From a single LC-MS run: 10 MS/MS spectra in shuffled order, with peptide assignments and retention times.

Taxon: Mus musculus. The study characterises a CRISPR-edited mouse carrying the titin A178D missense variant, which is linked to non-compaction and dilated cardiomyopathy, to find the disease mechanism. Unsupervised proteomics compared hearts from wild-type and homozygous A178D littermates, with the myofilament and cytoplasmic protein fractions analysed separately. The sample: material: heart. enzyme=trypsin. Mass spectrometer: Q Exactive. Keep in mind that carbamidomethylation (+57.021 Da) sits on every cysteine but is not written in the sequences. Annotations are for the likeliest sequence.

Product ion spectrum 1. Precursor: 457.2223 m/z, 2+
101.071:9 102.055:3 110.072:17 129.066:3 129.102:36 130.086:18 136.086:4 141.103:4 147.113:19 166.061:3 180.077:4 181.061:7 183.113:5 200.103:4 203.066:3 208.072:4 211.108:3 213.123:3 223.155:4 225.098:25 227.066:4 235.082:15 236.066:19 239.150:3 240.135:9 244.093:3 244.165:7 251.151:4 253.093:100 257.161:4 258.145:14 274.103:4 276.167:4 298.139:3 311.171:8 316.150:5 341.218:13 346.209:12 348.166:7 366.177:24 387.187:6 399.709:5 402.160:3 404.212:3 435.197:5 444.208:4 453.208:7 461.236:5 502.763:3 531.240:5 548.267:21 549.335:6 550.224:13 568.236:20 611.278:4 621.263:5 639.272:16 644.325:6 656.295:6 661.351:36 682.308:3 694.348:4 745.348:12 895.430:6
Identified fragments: {"147.113": "y1 +K", "346.209": "y3 +AQ", "461.236": "y4 +D", "548.267": "y5 +S", "661.351": "y6 +L", "399.709": "y7++ +H", "253.093": "b2 +DH", "366.177": "b3 +L", "453.208": "b4 +S", "568.236": "b5 +D", "639.272": "b6 +A", "129.102": "y1-H2O", "130.086": "y1-NH3", "257.161": "y2-H2O", "258.145": "y2-NH3", "444.208": "y4-NH3", "531.240": "y5-NH3", "644.325": "y6-NH3", "235.082": "b2-H2O", "348.166": "b3-H2O", "435.197": "b4-H2O", "550.224": "b5-H2O", "621.263": "b6-H2O", "225.098": "a2", "611.278": "a6", "200.103": "AQ internal", "203.066": "SD internal", "223.155": "HL-CO internal", "251.151": "HL internal", "274.103": "SDA internal", "298.139": "LSD-H2O internal", "316.150": "LSD internal", "387.187": "LSDA internal", "402.160": "SDAQ internal", "101.071": "Imm-Q", "110.072": "Imm-H"}
Interpretation: DHLSDAQK - almost certain, 99%
tR = 18.9 min

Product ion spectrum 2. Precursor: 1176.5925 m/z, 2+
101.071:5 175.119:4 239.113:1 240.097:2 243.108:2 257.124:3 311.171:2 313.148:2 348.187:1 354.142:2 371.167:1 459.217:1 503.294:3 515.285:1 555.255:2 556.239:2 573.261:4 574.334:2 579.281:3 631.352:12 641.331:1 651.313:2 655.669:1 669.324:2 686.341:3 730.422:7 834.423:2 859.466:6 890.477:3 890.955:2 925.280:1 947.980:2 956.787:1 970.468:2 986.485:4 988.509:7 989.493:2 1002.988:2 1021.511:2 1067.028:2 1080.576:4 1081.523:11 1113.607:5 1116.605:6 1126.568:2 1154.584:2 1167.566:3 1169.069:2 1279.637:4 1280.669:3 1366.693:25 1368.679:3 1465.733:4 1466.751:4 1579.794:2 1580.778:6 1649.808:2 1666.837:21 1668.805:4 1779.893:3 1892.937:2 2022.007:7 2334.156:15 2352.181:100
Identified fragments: {"175.119": "y1 +R", "503.294": "y5", "574.334": "y6 +A", "631.352": "y7 +G", "730.422": "y8 +V", "859.466": "y9 +E", "988.509": "y10 +E", "1116.605": "y11 +K", "1366.693": "y13 +SY", "1579.794": "y15 +NV", "1666.837": "y16 +S", "1779.893": "y17 +I", "890.477": "y17++", "2022.007": "y19 +QN", "459.217": "b4", "573.261": "b5 +N", "686.341": "b6 +I", "986.485": "b9 +SNV", "1649.808": "y16-NH3", "1002.988": "y19-NH3++", "1067.028": "y20-NH3++", "313.148": "b3-H2O", "555.255": "b5-H2O", "556.239": "b5-NH3", "669.324": "b6-NH3", "1167.566": "parent-H2O++", "2352.181": "parent", "371.167": "QQN internal", "101.071": "Imm-Q"}
Interpretation: TTQQNISNVSYKEEVGAGTAVR - almost certain, 99%
tR = 34.3 min

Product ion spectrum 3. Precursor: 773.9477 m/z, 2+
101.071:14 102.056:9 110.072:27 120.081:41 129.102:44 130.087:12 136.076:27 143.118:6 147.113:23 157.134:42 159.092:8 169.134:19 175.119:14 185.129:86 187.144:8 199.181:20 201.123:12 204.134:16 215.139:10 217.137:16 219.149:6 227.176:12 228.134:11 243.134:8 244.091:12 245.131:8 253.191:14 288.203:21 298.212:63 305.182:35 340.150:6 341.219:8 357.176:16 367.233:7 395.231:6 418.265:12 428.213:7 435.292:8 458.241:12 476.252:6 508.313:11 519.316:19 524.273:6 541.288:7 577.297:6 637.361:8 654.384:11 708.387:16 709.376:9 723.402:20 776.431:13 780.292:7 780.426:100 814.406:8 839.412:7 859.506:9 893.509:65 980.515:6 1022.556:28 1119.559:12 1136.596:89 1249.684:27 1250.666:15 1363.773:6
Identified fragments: {"147.113": "y1 +K", "204.134": "y2 +G", "305.182": "y3 +T", "418.265": "y4 +L", "519.316": "y5 +T", "723.402": "y7 +GF", "780.426": "y8 +G", "893.509": "y9 +L", "1022.556": "y10 +E", "1136.596": "y11 +N", "1249.684": "y12 +L", "185.129": "b2 +AL", "298.212": "b3 +L", "654.384": "b6 +LNE", "129.102": "y1-H2O", "130.087": "y1-NH3", "1119.559": "y11-NH3", "508.313": "b5-NH3", "637.361": "b6-NH3", "157.134": "a2", "187.144": "TL-CO internal", "199.181": "LL-CO internal", "215.139": "TL internal", "227.176": "LL internal", "228.134": "LN internal", "243.134": "EL internal", "244.091": "NE internal", "341.219": "LLN internal", "357.176": "LNE internal", "102.056": "Imm-E", "120.081": "Imm-F"}
Interpretation: ALLLNELGGFTLTGK - almost certain, 99%
tR = 64.7 min

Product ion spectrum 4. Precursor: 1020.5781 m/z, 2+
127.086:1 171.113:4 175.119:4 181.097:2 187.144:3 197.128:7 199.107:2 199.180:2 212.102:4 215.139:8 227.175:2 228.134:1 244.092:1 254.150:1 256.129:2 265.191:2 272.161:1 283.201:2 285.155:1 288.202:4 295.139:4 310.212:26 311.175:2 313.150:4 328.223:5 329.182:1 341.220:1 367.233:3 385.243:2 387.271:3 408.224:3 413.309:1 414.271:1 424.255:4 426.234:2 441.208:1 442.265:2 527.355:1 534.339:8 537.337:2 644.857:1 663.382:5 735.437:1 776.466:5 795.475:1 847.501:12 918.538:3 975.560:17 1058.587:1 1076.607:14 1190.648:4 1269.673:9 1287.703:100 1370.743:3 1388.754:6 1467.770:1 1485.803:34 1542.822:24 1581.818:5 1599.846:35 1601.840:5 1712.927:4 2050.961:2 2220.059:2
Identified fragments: {"175.119": "y1 +R", "288.202": "y2 +L", "387.271": "y3 +V", "534.339": "y4 +F", "663.382": "y5 +E", "776.466": "y6 +L", "847.501": "y7 +A", "918.538": "y8 +A", "975.560": "y9 +G", "1076.607": "y10 +T", "1190.648": "y11 +N", "1287.703": "y12 +P", "1388.754": "y13 +T", "1485.803": "y14 +P", "1542.822": "y15 +G", "1599.846": "y16 +G", "1712.927": "y17 +L", "215.139": "b2 +LT", "328.223": "b3 +L", "1370.743": "y13-H2O", "197.128": "b2-H2O", "310.212": "b3-H2O", "537.337": "b6-H2O", "735.437": "b8-H2O", "187.144": "a2", "171.113": "LG internal", "181.097": "PT-H2O internal", "199.107": "PT internal", "199.180": "LL-CO internal", "212.102": "PN internal", "227.175": "LL internal", "228.134": "LGG internal", "256.129": "GPT internal", "295.139": "TPN-H2O internal", "313.150": "TPN internal", "341.220": "LLGG internal", "385.243": "TLLG internal", "441.208": "PNTGA internal"}
Interpretation: LTLLGGPTPNTGAALEFVLR - almost certain, 99%
tR = 68.3 min

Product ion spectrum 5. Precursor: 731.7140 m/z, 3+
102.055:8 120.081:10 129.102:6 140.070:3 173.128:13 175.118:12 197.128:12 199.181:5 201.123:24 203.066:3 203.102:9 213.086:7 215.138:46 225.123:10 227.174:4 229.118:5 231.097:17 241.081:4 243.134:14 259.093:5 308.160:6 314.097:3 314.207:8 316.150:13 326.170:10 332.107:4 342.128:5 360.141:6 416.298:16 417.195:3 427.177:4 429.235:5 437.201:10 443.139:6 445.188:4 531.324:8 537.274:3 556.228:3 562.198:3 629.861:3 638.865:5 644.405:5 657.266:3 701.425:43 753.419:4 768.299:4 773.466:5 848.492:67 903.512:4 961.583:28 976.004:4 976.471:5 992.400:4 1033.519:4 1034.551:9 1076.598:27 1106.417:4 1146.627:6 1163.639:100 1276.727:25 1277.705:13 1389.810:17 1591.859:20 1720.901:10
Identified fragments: {"175.118": "y1 +R", "416.298": "y3 +LK", "531.324": "y4 +D", "644.405": "y5 +L", "701.425": "y6 +G", "848.492": "y7 +F", "961.583": "y8 +I", "1076.598": "y9 +D", "1163.639": "y10 +S", "1276.727": "y11 +L", "638.865": "y11++", "1389.810": "y12 +L", "1591.859": "y14 +SD", "1720.901": "y15 +E", "976.004": "y17++ +TE", "243.134": "b2 +EL", "1146.627": "y10-NH3", "629.861": "y11-H2O++", "225.123": "b2-H2O", "326.170": "b3-H2O", "102.055": "a1", "215.138": "a2", "173.128": "LS-CO internal", "199.181": "LL-CO internal", "201.123": "LS internal", "203.066": "SD internal", "203.102": "TE-CO internal", "213.086": "TE-H2O internal", "227.174": "LL internal", "229.118": "DL internal", "231.097": "TE internal", "241.081": "EE-H2O internal", "259.093": "EE internal", "314.097": "ESD-H2O internal", "314.207": "LLS internal", "316.150": "SDL internal", "332.107": "ESD internal", "342.128": "TEE-H2O internal", "360.141": "TEE internal", "429.235": "SDLL internal", "120.081": "Imm-F"}
Interpretation: ELTEESDLLSDIFGLDLKR - almost certain, 99%
tR = 71.7 min

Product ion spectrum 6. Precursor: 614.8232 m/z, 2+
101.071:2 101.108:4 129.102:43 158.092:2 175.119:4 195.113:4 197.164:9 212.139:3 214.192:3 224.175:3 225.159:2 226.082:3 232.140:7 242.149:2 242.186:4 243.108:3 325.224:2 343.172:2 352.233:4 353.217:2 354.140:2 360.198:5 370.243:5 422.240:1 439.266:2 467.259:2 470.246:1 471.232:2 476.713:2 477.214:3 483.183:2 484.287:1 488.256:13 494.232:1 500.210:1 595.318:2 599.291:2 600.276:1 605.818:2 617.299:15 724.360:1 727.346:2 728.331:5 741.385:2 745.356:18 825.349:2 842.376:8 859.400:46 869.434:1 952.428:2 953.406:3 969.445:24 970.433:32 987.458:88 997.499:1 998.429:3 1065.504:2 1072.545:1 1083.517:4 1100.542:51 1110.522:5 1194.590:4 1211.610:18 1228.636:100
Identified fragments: {"175.119": "y1 +R", "232.140": "y2 +G", "360.198": "y3 +Q", "488.256": "y4 +Q", "617.299": "y5 +E", "745.356": "y6 +Q", "859.400": "y7 +N", "987.458": "y8 +Q", "494.232": "y8++", "1100.542": "y9 +I", "242.186": "b2 +KI", "370.243": "b3 +Q", "484.287": "b4 +N", "741.385": "b6 +QE", "997.499": "b8 +QQ", "158.092": "y1-NH3", "343.172": "y3-NH3", "470.246": "y4-H2O", "471.232": "y4-NH3", "599.291": "y5-H2O", "600.276": "y5-NH3", "727.346": "y6-H2O", "728.331": "y6-NH3", "842.376": "y7-NH3", "969.445": "y8-H2O", "970.433": "y8-NH3", "1083.517": "y9-NH3", "224.175": "b2-H2O", "225.159": "b2-NH3", "352.233": "b3-H2O", "353.217": "b3-NH3", "467.259": "b4-NH3", "595.318": "b5-NH3", "724.360": "b6-NH3", "101.108": "a1", "214.192": "a2", "605.818": "parent-H2O++", "1228.636": "parent", "242.149": "IQ internal", "243.108": "QN internal", "500.210": "QNQE internal", "101.071": "Imm-Q"}
Interpretation: KIQNQEQQGR - almost certain, 99%
tR = 18.6 min

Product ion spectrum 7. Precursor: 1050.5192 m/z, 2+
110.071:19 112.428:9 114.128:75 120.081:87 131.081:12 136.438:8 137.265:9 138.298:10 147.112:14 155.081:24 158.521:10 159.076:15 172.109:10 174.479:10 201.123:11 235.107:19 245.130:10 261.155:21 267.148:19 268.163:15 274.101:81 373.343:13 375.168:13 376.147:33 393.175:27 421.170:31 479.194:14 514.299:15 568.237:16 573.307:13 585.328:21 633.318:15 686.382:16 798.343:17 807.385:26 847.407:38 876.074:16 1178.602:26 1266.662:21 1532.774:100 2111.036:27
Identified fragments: {"147.112": "y1 +K", "261.155": "y2 +N", "847.407": "y7", "1178.602": "y10 +AFL", "633.318": "y11++ +S", "1532.774": "y14 +PGL", "159.076": "b2 +SA", "274.101": "b3 +D", "421.170": "b4 +F", "568.237": "b5 +F", "131.081": "a2", "393.175": "a4", "155.081": "PG internal", "201.123": "LS internal", "268.163": "PGL internal", "120.081": "Imm-F"}
Interpretation: SADFFPGLSAFLSQEEINK - almost certain, 99%
tR = 71.7 min

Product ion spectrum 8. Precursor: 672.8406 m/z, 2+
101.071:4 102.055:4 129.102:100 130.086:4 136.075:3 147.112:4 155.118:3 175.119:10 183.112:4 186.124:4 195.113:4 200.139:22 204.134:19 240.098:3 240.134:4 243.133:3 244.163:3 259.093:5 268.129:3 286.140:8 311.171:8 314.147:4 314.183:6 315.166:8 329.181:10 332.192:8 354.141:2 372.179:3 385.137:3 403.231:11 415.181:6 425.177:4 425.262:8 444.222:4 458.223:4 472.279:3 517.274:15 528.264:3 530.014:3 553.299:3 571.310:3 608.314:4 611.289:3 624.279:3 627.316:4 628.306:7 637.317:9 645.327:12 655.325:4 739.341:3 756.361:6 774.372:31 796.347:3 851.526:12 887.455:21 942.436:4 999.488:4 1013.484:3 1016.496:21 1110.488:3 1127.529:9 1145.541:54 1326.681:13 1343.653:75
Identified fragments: {"147.112": "y1 +K", "204.134": "y2 +G", "332.192": "y3 +Q", "403.231": "y4 +A", "517.274": "y5 +N", "645.327": "y6 +Q", "774.372": "y7 +E", "887.455": "y8 +L", "1016.496": "y9 +E", "1145.541": "y10 +E", "637.317": "y11++ +K", "200.139": "b2 +AK", "329.181": "b3 +E", "458.223": "b4 +E", "571.310": "b5 +L", "1013.484": "b9", "129.102": "y1-H2O", "130.086": "y1-NH3", "186.124": "y2-H2O", "314.183": "y3-H2O", "315.166": "y3-NH3", "628.306": "y6-NH3", "756.361": "y7-H2O", "1127.529": "y10-H2O", "183.112": "b2-NH3", "311.171": "b3-H2O", "553.299": "b5-H2O", "243.133": "EL internal", "259.093": "EE internal", "314.147": "QNA internal", "372.179": "EEL internal", "101.071": "Imm-Q", "102.055": "Imm-E"}
Interpretation: AKEELEQNAQGK - almost certain, 99%
tR = 20.7 min

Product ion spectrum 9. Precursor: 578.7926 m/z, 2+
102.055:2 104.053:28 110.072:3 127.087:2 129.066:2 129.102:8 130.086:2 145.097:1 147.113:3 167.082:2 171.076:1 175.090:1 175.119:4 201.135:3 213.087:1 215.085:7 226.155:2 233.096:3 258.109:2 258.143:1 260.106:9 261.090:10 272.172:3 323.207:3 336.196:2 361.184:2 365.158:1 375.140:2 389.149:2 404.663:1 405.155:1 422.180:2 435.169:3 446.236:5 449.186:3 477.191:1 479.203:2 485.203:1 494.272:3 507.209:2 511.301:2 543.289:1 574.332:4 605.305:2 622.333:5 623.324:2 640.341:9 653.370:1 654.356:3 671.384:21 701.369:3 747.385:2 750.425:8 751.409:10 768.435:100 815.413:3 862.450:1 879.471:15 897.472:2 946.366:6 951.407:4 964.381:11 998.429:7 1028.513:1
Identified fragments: {"147.113": "y1 +K", "446.236": "y4 +GNQ", "574.332": "y5 +K", "671.384": "y6 +P", "336.196": "y6++", "768.435": "y7 +P", "897.472": "y8 +E", "1028.513": "y9 +M", "129.066": "b2 +GA", "260.106": "b3 +M", "389.149": "b4 +E", "129.102": "y1-H2O", "130.086": "y1-NH3", "258.143": "y2-NH3", "654.356": "y6-NH3", "751.409": "y7-NH3", "879.471": "y8-H2O", "226.155": "PK internal", "233.096": "ME-CO internal", "261.090": "ME internal", "323.207": "PPK internal", "494.272": "PPKGN internal", "622.333": "PPKGNQ internal", "102.055": "Imm-E", "104.053": "Imm-M"}
Interpretation: GAMEPPKGNQK - almost certain, 99%
tR = 20.2 min

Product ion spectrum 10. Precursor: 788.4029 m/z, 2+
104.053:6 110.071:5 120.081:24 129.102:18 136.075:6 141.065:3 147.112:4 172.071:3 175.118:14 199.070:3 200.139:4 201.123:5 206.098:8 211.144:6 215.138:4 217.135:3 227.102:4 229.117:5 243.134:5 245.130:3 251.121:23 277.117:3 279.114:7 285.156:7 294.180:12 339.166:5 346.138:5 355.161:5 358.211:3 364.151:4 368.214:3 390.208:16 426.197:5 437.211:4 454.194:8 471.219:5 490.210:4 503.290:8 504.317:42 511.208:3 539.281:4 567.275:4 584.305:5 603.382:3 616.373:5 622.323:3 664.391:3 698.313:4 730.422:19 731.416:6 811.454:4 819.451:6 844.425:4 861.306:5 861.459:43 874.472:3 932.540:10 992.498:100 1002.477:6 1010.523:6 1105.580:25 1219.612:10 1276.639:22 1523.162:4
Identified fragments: {"175.118": "y1 +R", "390.208": "y3 +SQ", "503.290": "y4 +L", "616.373": "y5 +L", "730.422": "y6 +N", "861.459": "y7 +M", "992.498": "y8 +M", "1105.580": "y9 +I", "1219.612": "y10 +N", "1276.639": "y11 +G", "471.219": "b5", "584.305": "b6 +I", "844.425": "y7-NH3", "339.166": "b4-H2O", "454.194": "b5-NH3", "567.275": "b6-NH3", "698.313": "b7-NH3", "172.071": "GN internal", "201.123": "LS internal", "217.135": "IM-CO internal", "229.117": "DL internal", "245.130": "IM internal", "285.156": "LGN internal", "490.210": "NIMM internal", "104.053": "Imm-M"}
Interpretation: ADLGNIMMNLLSQR - almost certain, 99%
tR = 71.1 min